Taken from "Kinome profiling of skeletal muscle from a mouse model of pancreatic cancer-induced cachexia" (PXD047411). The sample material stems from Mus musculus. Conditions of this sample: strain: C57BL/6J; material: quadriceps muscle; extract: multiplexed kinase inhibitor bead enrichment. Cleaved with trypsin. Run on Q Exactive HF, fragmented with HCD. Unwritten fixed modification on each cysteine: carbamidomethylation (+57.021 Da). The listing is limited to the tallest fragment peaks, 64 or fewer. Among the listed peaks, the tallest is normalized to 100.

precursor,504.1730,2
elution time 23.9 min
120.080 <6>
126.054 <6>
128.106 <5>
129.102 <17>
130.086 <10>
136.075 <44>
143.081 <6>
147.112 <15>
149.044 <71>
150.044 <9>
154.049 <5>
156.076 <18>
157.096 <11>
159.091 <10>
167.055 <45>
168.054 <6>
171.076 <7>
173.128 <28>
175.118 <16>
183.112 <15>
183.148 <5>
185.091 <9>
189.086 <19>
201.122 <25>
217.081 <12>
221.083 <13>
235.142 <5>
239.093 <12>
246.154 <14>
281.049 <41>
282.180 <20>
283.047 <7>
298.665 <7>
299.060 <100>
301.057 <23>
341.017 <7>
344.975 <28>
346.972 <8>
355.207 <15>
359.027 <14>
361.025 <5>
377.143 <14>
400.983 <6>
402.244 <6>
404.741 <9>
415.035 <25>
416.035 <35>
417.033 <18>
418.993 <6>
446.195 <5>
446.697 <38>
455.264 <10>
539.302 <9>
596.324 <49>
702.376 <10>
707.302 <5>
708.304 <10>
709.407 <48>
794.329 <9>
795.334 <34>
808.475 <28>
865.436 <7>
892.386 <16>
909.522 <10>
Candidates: no peptide assigned
Precursor neutral mass: 1006.331 Da